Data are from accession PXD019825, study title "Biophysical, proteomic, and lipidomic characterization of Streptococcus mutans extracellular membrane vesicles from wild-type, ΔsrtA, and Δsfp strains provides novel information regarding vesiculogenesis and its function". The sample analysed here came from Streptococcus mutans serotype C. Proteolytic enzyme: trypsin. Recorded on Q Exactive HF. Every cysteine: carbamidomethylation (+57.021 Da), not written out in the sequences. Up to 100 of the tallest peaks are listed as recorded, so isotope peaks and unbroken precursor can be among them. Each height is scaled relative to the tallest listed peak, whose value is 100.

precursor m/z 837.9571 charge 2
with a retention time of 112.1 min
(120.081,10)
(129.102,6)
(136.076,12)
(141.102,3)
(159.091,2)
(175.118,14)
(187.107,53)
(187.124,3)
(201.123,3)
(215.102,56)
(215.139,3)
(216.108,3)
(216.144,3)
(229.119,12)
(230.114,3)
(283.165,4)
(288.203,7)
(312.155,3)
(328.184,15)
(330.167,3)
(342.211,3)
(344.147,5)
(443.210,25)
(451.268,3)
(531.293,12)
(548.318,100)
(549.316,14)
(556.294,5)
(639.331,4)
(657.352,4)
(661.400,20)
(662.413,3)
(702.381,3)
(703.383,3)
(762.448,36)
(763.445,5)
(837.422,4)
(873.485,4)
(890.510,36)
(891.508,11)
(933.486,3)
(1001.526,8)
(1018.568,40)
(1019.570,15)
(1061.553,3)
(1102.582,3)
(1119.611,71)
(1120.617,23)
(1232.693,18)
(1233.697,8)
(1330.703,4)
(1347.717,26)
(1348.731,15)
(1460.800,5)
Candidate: DVLDLTQQTLPYLR
Posterior probability: 0.99
Molecular formula: C75H123N19O24
Monoisotopic mass: 1673.8988 Da
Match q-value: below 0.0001
Source protein: Sensor protein LytS (lytS, Q8DVB6)
Location: 215-228
Observed mass: 1673.900 Da
Order not fixed by the main ion series: D1-V2
Fragment matches:
| m/z | ion |
|---|---|
| 136.076 | Y immonium |
| 175.118 | y1 |
| 187.107 | a2 |
| 201.123 | internal-LD-CO |
| 215.102 | b2 |
| 215.139 | internal-LT |
| 216.108 | b2 iso1 |
| 229.119 | internal-LD |
| 230.114 | internal-TQ |
| 288.203 | y2 |
| 312.155 | internal-DLT-H2O |
| 328.184 | b3 |
| 330.167 | internal-DLT |
| 443.210 | b4 |
| 451.268 | y3 |
| 531.293 | y4-NH3 |
| 548.318 | y4 |
| 556.294 | b5 |
| 639.331 | b6-H2O |
| 657.352 | b6 |
| 661.400 | y5 |
| 762.448 | y6 |
| 763.445 | y6 iso1 |
| 873.485 | y7-NH3 |
| 890.510 | y7 |
| 891.508 | y7 iso1 |
| 1001.526 | y8-NH3 |
| 1018.568 | y8 |
| 1019.570 | y8 iso1 |
| 1102.582 | y9-NH3 |
| 1119.611 | y9 |
| 1120.617 | y9 iso1 |
| 1232.693 | y10 |
| 1233.697 | y10 iso1 |
| 1330.703 | y11-NH3 |
| 1347.717 | y11 |
| 1348.731 | y11 iso1 |
| 1460.800 | y12 |